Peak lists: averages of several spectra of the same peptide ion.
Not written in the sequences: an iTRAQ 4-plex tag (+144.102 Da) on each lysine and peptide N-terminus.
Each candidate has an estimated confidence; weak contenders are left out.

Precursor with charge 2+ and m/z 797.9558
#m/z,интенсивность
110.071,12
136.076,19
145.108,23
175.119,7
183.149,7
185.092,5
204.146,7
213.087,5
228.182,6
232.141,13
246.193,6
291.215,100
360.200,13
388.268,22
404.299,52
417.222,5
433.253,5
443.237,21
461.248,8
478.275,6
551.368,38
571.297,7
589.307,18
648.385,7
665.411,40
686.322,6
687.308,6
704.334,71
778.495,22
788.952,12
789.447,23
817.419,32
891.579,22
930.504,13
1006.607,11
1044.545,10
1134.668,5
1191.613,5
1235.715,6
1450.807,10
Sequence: SQTQDLLNFLK (0.99)
Mods: only the fixed ones
Theoretical neutral mass: 1593.8970 Da
Share of listed intensity explained: 85%
Peaks accounted for: y1 (291.215); b5 (704.334); y2 (404.299); y4 (665.411); y3 (551.368); b6 (817.419); intact tag (145.108); precursor-NH3^2 (789.447); y6 (891.579); y5 (778.495); b3-H2O (443.237); b4 (589.307); b7 (930.504); b1 (232.141); b2 (360.200); precursor-H2O^2 (788.952); y7 (1006.607); b8 (1044.545); b3 (461.248); y4-NH3 (648.385); b4-H2O (571.297); a1 (204.146); b5-NH3 (687.308); b5-H2O (686.322); y9 (1235.715); y8 (1134.668); a3 (433.253); b9 (1191.613)

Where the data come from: Sample organism: Plasmodium falciparum. For these spectra the fragmentation method was HCD.